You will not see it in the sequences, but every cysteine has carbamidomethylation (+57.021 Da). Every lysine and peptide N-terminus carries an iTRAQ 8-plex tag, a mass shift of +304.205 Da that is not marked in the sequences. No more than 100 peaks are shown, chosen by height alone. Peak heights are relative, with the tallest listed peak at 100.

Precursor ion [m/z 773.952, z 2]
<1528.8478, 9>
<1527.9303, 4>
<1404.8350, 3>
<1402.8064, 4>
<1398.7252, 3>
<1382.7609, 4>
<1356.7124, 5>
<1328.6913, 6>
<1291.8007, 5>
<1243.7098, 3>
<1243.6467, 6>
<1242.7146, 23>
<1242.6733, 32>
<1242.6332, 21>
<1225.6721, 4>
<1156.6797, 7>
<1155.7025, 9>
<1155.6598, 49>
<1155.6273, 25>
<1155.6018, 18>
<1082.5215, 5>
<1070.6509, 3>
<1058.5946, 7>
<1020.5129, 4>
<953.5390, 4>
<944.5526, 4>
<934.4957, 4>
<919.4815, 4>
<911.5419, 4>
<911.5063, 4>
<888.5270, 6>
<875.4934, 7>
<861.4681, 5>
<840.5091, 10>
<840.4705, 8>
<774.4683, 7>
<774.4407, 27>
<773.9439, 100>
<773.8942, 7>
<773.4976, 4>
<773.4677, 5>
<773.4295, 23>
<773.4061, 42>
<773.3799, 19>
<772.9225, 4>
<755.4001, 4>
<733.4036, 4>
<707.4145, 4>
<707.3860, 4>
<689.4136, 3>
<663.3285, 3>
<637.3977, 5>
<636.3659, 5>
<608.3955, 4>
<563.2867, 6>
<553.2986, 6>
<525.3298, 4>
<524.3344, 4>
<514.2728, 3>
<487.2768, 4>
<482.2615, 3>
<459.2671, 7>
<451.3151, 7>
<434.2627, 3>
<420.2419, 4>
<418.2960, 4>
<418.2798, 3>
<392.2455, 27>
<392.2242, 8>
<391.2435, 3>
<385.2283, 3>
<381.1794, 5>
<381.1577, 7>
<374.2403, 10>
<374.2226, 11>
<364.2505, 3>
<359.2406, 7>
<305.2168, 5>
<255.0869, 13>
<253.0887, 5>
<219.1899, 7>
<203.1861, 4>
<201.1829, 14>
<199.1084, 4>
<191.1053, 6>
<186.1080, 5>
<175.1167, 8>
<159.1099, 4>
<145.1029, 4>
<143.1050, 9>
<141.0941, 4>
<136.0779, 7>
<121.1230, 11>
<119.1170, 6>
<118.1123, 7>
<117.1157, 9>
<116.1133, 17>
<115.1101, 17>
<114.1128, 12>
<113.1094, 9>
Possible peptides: {"SPFAPALAEALR": 0.99}
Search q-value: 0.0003 | Precursor neutral mass: 1545.889 Da | Order taken from the database: P5-A6, L7-E9, A10-L11
Ion assignments: 175.12 = y1, 359.24 = y3, 840.51 = y8, 911.54 = y9, 1058.59 = y10, 1155.66 = y11, 392.25 = b1, 636.37 = b3, 707.41 = b4, 875.49 = b6, 364.25 = a1, 482.26 = internal PALAE, 553.30 = internal PALAEA, 113.11 = reporter, 114.11 = reporter, 115.11 = reporter, 116.11 = reporter, 117.12 = reporter, 118.11 = reporter, 119.12 = reporter

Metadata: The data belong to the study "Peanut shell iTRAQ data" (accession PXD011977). The sample is from Arachis hypogaea. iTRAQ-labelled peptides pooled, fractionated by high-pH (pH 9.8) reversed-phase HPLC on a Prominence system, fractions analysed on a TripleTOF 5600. Sample conditions: run type: fraction series; material: shell; extract: high-pH reversed-phase peptide fraction; itraq channels: mixed treatment conditions. Proteolysis was carried out with trypsin. Instrument for these spectra: TripleTOF 5600.